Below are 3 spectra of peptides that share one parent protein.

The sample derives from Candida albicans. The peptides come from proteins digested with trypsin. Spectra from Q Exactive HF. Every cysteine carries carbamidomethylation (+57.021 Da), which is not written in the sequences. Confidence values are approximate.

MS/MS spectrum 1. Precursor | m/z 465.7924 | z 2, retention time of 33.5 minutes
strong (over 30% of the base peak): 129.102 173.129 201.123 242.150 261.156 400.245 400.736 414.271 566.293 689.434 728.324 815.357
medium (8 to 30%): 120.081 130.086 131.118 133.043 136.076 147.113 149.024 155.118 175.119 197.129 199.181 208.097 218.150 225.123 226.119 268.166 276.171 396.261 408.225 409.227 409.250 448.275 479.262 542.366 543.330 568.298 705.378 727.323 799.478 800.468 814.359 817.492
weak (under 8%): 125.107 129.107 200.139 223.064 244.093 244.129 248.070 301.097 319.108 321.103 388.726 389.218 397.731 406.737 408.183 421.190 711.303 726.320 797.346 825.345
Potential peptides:
1) IQFKPVAK (confidence 99%)
Assignments:
m/z 120.081: F immonium
m/z 129.102: y(1)-18
m/z 130.086: y(1)-17
m/z 147.113: y(1)
m/z 200.139: y(2)-18
m/z 201.123: y(2)-17
m/z 218.150: y(2)
m/z 225.123: b(2)-17
m/z 242.150: b(2)
m/z 268.166: int(PVA)
m/z 389.218: b(3)
m/z 396.261: y(4)-18
m/z 400.736: y(7)-17(2+)
m/z 409.250: y(7)(2+)
m/z 414.271: y(4)
m/z 542.366: y(5)
m/z 689.434: y(6)
m/z 800.468: y(7)-17
m/z 817.492: y(7)

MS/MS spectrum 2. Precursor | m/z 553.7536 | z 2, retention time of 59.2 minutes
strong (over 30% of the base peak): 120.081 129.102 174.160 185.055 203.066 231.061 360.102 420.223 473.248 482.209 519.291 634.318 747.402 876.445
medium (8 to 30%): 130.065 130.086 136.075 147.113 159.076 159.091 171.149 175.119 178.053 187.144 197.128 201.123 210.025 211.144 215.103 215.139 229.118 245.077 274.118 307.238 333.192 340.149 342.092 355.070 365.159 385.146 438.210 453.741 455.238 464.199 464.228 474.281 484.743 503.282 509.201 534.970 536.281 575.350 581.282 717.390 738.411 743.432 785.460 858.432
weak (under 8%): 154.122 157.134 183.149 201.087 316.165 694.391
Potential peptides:
1) DDELDVSWK (confidence 99%)
Assignments:
m/z 129.102: y(1)-18
m/z 130.086: y(1)-17
m/z 147.113: y(1)
m/z 159.091: W immonium
m/z 201.123: int(LD-28)
m/z 203.066: a(2)
m/z 215.103: int(DV)
m/z 229.118: int(LD)
m/z 231.061: b(2)
m/z 245.077: int(DE)
m/z 274.118: int(SW)
m/z 316.165: y(2)-17
m/z 333.192: y(2)
m/z 342.092: b(3)-18
m/z 360.102: b(3)
m/z 420.223: y(3)
m/z 519.291: y(4)
m/z 634.318: y(5)
m/z 747.402: y(6)
m/z 858.432: y(7)-18
m/z 876.445: y(7)

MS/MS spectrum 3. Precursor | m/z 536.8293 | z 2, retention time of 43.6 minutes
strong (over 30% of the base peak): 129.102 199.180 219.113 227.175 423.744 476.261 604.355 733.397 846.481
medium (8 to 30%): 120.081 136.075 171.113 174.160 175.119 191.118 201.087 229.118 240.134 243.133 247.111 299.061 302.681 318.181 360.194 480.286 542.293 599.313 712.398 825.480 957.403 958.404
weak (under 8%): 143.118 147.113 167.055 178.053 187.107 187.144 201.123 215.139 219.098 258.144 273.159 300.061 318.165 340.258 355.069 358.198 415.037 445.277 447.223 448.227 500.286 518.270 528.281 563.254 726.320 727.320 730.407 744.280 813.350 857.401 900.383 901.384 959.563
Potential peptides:
1) IIIEKPFGR (confidence 99%)
Assignments:
m/z 120.081: F immonium
m/z 175.119: y(1)
m/z 199.180: a(2)
m/z 215.139: int(IE-28)
m/z 227.175: b(2)
m/z 240.134: int(EK-18)
m/z 243.133: int(IE)
m/z 258.144: int(EK)
m/z 302.681: y(5)(2+)
m/z 340.258: b(3)
m/z 358.198: y(6)-18(2+)
m/z 423.744: y(7)(2+)
m/z 476.261: y(4)
m/z 480.286: y(8)(2+)
m/z 604.355: y(5)
m/z 733.397: y(6)
m/z 846.481: y(7)
m/z 959.563: y(8)

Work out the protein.
Glucose-6-phosphate 1-dehydrogenase (ZWF1, A0A1D8PEG2).

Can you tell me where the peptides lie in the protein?
IIIEKPFGR (153-161), IQFKPVAK (354-361), DDELDVSWK (438-446).

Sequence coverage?
5% of the protein: 26 of 507 residues.